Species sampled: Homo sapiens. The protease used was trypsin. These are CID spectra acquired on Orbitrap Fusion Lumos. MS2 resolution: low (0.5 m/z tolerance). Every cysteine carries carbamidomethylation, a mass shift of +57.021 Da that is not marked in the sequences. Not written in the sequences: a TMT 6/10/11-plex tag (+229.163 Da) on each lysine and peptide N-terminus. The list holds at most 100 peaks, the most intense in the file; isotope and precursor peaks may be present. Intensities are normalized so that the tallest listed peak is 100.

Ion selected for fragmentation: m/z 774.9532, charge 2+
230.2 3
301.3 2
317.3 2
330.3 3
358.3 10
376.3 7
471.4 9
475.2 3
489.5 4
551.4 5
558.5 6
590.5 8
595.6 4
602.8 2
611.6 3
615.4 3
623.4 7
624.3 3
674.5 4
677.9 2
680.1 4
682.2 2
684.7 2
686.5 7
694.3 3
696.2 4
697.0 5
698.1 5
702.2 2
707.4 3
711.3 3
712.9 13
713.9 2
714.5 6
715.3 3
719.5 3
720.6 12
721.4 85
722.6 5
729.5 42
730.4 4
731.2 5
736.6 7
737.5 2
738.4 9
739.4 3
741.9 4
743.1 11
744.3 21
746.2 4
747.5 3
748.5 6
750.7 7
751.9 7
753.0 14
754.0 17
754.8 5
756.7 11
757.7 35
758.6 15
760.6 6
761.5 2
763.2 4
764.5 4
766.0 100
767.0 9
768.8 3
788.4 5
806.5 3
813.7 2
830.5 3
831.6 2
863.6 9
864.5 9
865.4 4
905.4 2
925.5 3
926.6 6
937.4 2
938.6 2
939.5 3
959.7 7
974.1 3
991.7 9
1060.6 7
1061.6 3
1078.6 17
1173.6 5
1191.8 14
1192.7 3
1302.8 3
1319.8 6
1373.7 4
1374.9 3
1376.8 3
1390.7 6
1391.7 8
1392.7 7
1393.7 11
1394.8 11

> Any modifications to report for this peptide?
Negative.

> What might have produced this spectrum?
QLSGAGSETLK - confident, 99%

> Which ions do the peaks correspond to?
330.3 a1; 358.3 b1; 376.3 y1; 471.4 b2; 489.5 y2; 558.5 b3; 590.5 y3; 615.4 b4; 686.5 b5; 719.5 y4; 766.0 parent-H2O^2; 806.5 y5; 830.5 b7; 863.6 y6; 959.7 b8; 991.7 y8; 1078.6 y9; 1191.8 y10; 1192.7 y10 iso1

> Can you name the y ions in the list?
y1, y2, y3, y4, y5, y6, y8, y9 and y10.